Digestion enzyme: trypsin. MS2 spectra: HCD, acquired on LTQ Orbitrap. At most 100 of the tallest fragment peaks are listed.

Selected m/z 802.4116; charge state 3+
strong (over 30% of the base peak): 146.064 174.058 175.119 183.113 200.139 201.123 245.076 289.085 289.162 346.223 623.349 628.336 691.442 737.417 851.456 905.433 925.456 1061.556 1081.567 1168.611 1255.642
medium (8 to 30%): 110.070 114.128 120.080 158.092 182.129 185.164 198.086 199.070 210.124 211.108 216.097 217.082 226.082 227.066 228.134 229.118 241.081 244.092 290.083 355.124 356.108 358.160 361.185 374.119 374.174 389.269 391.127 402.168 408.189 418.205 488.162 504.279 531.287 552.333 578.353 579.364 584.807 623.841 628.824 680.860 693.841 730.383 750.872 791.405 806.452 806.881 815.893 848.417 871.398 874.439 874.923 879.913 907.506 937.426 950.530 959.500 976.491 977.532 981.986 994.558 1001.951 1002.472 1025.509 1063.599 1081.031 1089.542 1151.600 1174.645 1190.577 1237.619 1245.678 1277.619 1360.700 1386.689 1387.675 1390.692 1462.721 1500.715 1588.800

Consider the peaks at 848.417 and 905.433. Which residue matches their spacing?
The match is glycine (G): gap 57.016, residue mass 57.021.

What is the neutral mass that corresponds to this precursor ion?
Neutral mass = 3 × (m/z − 1.00728) = 2404.213 Da.

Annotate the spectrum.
{"175.119": "y1 +R", "504.279": "y4 +SLE", "848.417": "y7 +TNE", "905.433": "y8 +G", "1061.556": "y9 +K(+28.03)", "531.287": "y9++", "1174.645": "y10 +L", "1245.678": "y11 +A", "623.349": "y11++", "1360.700": "y12 +D", "680.860": "y12++", "730.383": "y13++ +V", "1588.800": "y14 +E", "874.923": "y15++ +C(+57.02)", "925.456": "y16++ +T", "981.986": "y17++ +L", "1025.509": "y18++ +S", "1089.542": "y19++ +Q", "228.134": "b2 +QV", "158.092": "y1-NH3", "1081.031": "y19-NH3++", "210.124": "b2-H2O", "211.108": "b2-NH3", "200.139": "a2", "391.127": "int(TC(+57.02)E)"}

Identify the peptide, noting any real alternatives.
- QVQSLTC(+57.02)EVDALK(+28.03)GTNESLER	strong

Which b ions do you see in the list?
b2.

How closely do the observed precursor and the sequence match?
That is an error of +9.4 ppm, since the calculated m/z is 802.4041.